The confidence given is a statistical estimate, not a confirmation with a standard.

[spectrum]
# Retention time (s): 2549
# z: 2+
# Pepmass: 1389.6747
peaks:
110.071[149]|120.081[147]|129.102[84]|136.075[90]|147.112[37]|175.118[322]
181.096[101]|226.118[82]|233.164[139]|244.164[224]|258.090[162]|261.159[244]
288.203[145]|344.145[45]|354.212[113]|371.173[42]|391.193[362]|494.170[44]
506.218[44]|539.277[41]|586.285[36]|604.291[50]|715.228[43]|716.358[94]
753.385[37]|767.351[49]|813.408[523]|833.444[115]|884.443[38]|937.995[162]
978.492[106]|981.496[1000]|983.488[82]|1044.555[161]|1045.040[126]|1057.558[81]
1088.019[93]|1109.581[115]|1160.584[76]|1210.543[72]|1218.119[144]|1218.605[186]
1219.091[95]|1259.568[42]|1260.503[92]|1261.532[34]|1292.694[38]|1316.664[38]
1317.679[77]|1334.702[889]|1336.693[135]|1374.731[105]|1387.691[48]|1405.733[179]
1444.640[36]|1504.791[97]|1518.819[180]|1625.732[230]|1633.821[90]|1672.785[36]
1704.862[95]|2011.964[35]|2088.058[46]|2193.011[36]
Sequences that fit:
#1 FLVEDYC[Carbamidomethyl]FADLAPQKPAPPLDTDR - very high
Mods: carbamidomethylation on C7
Elemental formula: C126H188N30O39S
Error: -0.8 ppm
Matched intensity: 62%
Source protein: DNA polymerase delta subunit 2 (POLD2, P49005)
Protein's organism: Homo sapiens
Neutral mass: 2777.335 Da
Ion assignments:
175.118,y1
391.193,y3
506.218,y4
716.358,y6
813.408,y7
884.443,y8
981.496,y9
1109.581,y10
1334.702,y12
1405.733,y13
1518.819,y14
1633.821,y15
1704.862,y16
2011.964,y18
1088.019,y19^2+
261.159,b2
604.291,b5
767.351,b6
1260.503,b10
1444.640,b12
983.488,b17^2+
1317.679,y12-NH3
586.285,b5-H2O
233.164,a2
226.118,internal PQ
344.145,internal VED
354.212,internal PQK
494.170,internal C[Carbamidomethyl]FAD
120.081,F immonium
136.075,Y immonium

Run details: The biological material was derived from Homo sapiens. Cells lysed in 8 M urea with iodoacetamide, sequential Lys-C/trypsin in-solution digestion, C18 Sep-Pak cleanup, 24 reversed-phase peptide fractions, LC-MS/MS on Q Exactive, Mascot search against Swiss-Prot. Recorded for this sample: run type: fraction series; strain: HCCLM3; material: cells; health: hepatocellular carcinoma; method: Q Exactive, data-dependent LC-MS/MS. MS2 fragmentation method: HCD.